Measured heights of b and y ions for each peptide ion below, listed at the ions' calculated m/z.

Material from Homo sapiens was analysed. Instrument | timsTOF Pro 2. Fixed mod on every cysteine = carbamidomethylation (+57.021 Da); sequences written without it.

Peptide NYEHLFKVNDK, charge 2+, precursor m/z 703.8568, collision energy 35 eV
278.114	83	b2
376.183	63	y3
407.156	80	b3
475.251	39	y4
544.215	51	b4
603.346	78	y5
657.299	69	b5
750.414	100	y6
804.367	15	b6
863.499	59	y7
1000.557	54	y8
1031.531	47	b8
1129.600	38	y9
1260.601	35	b10

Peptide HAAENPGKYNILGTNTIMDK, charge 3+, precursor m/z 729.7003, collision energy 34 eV
209.103	68	b2
262.140	74	y2
280.140	69	b3
393.180	79	y3
409.183	36	b4
484.733	76	b9^2+
506.264	29	y4
523.226	64	b5
541.754	70	b10^2+
598.296	88	b11^2+
607.312	42	y5
654.838	58	b12^2+
677.300	68	b7
683.349	66	b13^2+
721.355	39	y6
755.900	50	y13^2+
790.894	57	b15^2+
805.395	78	b8
822.403	66	y7
832.937	68	y15^2+
841.418	84	b16^2+
879.424	88	y8
889.959	53	y16^2+
954.480	56	y17^2+
968.458	43	b9
989.999	87	y18^2+
992.508	100	y9
1025.517	85	y19^2+
1082.501	16	b10
1105.592	47	y10
1219.635	35	y11
1382.698	38	y12
1510.793	41	y13

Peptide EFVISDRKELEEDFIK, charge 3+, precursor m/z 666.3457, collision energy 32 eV
260.197	9	y2
277.118	22	b2
376.187	12	b3
407.265	18	y3
447.234	18	y7^2+
488.267	6	b8^2+
489.271	9	b4
511.756	18	y8^2+
522.292	17	y4
552.788	10	b9^2+
609.330	16	b10^2+
651.335	7	y5
653.854	7	y10^2+
711.367	18	y11^2+
738.372	12	b12^2+
754.883	63	y12^2+
780.377	13	y6
795.886	14	b13^2+
811.425	100	y13^2+
847.431	15	b7
860.959	73	y14^2+
869.420	16	b14^2+
893.461	22	y7
925.962	22	b15^2+
934.494	26	y15^2+
1022.504	20	y8
1217.652	7	b10
1475.738	9	b12

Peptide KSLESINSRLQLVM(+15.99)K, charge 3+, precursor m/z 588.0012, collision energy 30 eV
329.218	93	b3
393.217	77	y3
506.301	65	y4
628.852	100	b11^2+
652.871	97	y11^2+
685.394	70	b12^2+
717.393	85	y12^2+
734.928	69	b13^2+
773.935	94	y13^2+
808.445	79	b14^2+
817.451	84	y14^2+
1217.703	52	y10

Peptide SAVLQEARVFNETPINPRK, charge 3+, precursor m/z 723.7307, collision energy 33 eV
258.145	48	b3
362.727	73	y6^2+
371.229	38	b4
400.267	39	y3
428.238	37	b8^2+
477.772	25	y8^2+
499.287	40	b5
514.310	23	y4
534.793	25	y9^2+
551.306	30	b10^2+
608.328	37	y10^2+
627.394	21	y5
628.330	29	b6
657.862	25	y11^2+
672.849	44	b12^2+
723.373	44	b13^2+
724.446	100	y6
735.912	26	y12^2+
771.431	31	y13^2+
825.494	37	y7
835.952	28	y14^2+
855.468	32	b8
885.463	37	b16^2+
899.982	30	y15^2+
954.537	19	y8
956.524	90	y16^2+
1006.058	36	y17^2+
1068.580	8	y9
1101.605	38	b10
1215.648	21	y10
1344.691	17	b12
1445.738	18	b13